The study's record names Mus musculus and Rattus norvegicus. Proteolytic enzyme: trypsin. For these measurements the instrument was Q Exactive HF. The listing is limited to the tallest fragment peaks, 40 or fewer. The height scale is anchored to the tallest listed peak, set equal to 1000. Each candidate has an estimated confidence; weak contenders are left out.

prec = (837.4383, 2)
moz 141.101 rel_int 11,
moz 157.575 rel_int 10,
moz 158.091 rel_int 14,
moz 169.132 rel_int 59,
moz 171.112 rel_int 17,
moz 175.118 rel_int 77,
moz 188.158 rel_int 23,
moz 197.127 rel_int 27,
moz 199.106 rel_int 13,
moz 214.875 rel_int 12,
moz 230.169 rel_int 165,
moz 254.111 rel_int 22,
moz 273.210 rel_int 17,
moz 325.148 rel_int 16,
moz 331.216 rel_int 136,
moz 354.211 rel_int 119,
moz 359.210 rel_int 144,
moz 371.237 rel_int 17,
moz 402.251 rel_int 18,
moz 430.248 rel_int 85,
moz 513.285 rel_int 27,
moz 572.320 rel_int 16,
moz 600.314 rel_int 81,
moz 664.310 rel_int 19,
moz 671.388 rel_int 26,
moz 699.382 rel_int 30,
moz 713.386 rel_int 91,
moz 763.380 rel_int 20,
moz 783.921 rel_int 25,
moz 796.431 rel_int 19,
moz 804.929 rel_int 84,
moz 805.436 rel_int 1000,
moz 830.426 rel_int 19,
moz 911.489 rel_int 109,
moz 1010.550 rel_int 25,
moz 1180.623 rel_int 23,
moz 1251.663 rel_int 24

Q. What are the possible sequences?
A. (+229.16)-EAM(+15.99)SVPTPSSAPVR
Chance of being right: 99%

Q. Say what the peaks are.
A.
158.091	y1-NH3
175.118	y1
230.169	intact tag
331.216	a1
354.211	y3-NH3
359.210	b1
371.237	y3
402.251	a2
430.248	b2
513.285	b3-CH4SO
600.314	b4-CH4SO
664.310	b4
699.382	b5-CH4SO
713.386	y7
763.380	b5
796.431	y8-H2O
805.436	precursor-CH4SO++
911.489	y9
1010.550	y10
1180.623	y12-CH4SO
1251.663	y13-CH4SO

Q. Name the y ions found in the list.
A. y1, y3, y7, y9 and y10.

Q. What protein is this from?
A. BAR/IMD domain-containing adapter protein 2-like 1 (Baiap2l1, Q3KR97, Rattus norvegicus), residues 407 to 420.

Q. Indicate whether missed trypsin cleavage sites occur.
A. Zero missed sites.

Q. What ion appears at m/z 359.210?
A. That peak, m/z 359.210, is b1: the first residue (E), charge 1+.